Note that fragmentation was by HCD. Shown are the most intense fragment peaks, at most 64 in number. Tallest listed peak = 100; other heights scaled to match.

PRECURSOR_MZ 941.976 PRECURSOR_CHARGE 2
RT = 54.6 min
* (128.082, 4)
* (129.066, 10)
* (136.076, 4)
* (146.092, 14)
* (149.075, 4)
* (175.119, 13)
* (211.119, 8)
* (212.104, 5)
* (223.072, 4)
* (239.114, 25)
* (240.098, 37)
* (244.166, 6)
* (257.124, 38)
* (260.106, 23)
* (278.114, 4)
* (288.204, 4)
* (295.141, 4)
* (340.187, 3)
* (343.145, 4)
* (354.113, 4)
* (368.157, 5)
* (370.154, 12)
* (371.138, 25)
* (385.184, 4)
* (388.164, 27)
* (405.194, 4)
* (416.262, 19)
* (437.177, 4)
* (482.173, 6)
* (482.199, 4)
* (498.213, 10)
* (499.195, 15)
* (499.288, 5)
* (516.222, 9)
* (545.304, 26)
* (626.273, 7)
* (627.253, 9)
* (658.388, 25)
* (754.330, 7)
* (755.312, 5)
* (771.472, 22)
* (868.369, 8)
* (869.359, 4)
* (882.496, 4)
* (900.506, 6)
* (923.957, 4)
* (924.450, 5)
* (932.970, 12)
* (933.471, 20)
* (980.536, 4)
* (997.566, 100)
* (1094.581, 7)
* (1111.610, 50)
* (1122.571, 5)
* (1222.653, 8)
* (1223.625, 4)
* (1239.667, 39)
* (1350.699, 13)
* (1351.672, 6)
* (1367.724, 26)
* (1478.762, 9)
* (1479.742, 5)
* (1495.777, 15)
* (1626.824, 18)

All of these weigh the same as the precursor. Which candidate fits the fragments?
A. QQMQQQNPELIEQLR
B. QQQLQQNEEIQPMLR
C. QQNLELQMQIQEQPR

Choose A, QQMQQQNPELIEQLR. Matched b and y fragment ions: 17 for A, 5 for B and 3 for C.

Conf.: high, 99%
Assigned peaks: 175.119 is y1; 212.104 is internal NP; 239.114 is b2-H2O; 240.098 is b2-NH3; 257.124 is b2; 260.106 is internal QM; 288.204 is y2; 340.187 is internal PEL; 370.154 is b3-H2O; 371.138 is b3-NH3; 385.184 is internal QQQ; 388.164 is b3; 416.262 is y3; 498.213 is b4-H2O; 499.195 is b4-NH3; 499.288 is y8^2; 516.222 is b4; 545.304 is y4; 626.273 is b5-H2O; 627.253 is b5-NH3; 658.388 is y5; 754.330 is b6-H2O; 755.312 is b6-NH3; 771.472 is y6; 868.369 is b7-H2O; 869.359 is b7-NH3; 882.496 is y7-H2O; 900.506 is y7; 932.970 is precursor-H2O^2; 933.471 is precursor-H2O^2 13C; 980.536 is y8-NH3; 997.566 is y8; 1094.581 is y9-NH3; 1111.610 is y9; 1239.667 is y10; 1350.699 is y11-NH3; 1367.724 is y11; 1478.762 is y12-NH3; 1495.777 is y12; 1626.824 is y13